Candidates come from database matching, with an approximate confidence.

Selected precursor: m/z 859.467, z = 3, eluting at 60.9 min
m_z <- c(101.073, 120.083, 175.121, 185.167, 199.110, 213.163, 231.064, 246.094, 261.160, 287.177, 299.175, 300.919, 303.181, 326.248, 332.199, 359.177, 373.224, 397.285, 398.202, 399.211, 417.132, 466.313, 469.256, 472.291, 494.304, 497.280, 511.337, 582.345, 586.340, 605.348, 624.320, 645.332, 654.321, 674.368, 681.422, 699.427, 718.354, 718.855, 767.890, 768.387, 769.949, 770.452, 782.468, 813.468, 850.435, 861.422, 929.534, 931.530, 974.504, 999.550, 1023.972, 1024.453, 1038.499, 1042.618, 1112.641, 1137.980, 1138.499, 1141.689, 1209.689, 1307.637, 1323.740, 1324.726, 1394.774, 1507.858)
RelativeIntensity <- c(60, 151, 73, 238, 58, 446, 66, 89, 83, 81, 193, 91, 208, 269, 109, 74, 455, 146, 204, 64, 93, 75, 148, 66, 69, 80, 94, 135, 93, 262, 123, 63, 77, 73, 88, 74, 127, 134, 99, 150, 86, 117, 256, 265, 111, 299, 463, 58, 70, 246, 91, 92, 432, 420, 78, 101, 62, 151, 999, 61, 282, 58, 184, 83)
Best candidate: GMPVGMHASGIPTAQVIFTVLHAGGK (confidence 0.90)
Bond coverage: 10 of 25
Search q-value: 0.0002
Order not shown by the fragments: G1-I11, P12-A14, T19-V20, G24-K26
Ions assigned:
929.534 → y9
1038.499 → b11
1042.618 → y10
782.468 → y8
299.175 → internal AQV
120.083 → imm. F
1141.689 → y11
768.387 → b16^2+ 13C
469.256 → y5
582.345 → y6
718.855 → b15^2+ 13C
718.354 → b15^2+
770.452 → y15^2+ 13C
332.199 → y4
767.890 → b16^2+
769.949 → y15^2+
261.160 → y3
497.280 → internal PTAQV
654.321 → b14^2+
1307.637 → b14
101.073 → imm. Q

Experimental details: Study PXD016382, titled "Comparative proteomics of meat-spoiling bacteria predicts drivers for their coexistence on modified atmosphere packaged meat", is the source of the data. Conditions of this sample: material: bacterial cells; medium: meat simulation medium; time: exponential growth phase. The sample was digested using trypsin. For these measurements the instrument was Q Exactive HF-X and fragmentation was done by HCD.